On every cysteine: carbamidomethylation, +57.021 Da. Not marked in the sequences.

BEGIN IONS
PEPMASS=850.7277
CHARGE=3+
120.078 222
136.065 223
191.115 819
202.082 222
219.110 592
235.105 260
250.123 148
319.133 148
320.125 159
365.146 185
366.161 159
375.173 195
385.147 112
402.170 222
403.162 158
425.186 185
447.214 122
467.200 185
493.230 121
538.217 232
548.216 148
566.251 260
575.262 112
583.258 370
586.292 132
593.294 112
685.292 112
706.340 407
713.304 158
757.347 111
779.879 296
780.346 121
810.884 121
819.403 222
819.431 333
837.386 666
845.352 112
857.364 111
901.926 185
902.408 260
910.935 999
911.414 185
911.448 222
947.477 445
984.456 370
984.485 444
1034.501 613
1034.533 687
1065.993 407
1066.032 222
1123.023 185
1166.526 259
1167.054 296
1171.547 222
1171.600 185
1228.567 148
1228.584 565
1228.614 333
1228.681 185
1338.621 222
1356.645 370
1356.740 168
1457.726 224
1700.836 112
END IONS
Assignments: 706.340 y6, 819.403 y7, 947.477 y8, 1034.501 y9, 1171.547 y10, 586.292 y10^2, 1228.584 y11, 1356.645 y12, 779.879 y14^2, 837.386 y15^2, 910.935 y16^2, 984.456 y17^2, 1065.993 y18^2, 1123.023 y19^2, 1166.526 y20^2, 219.110 b2, 583.258 b5, 575.262 y5-NH3, 1338.621 y12-H2O, 901.926 y16-H2O^2, 902.408 y16-NH3^2, 402.170 b4-H2O, 403.162 b4-NH3, 713.304 b6-NH3, 857.364 b15-H2O^2, 191.115 a2, 202.082 internal SN, 365.146 internal SNY, 425.186 internal NYF, 120.078 imm(F)
Possible peptides:
#1 AFSNYFFDTTQGHSQINGCTVR (0.99)
Mods: only the fixed ones | Calculated mass: 2549.1394 Da | Error: +8.6 ppm | Matched intensity: 60% | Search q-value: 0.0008 | Source protein: Tryptophanase (tnaA, Q8XB34) | Residues: 130-151 | Taxon: Escherichia coli | Measured neutral mass: 2549.161 Da | Termini: one end was not made by the enzyme | Order taken from the database: A1-F2, N17-R22

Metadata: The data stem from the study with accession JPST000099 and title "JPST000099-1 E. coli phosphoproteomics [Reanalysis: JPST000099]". The sample material stems from Escherichia coli. Sample conditions: extract: phosphopeptide enrichment. Proteins were digested with trypsin. Mass spectrometer: TripleTOF 5600.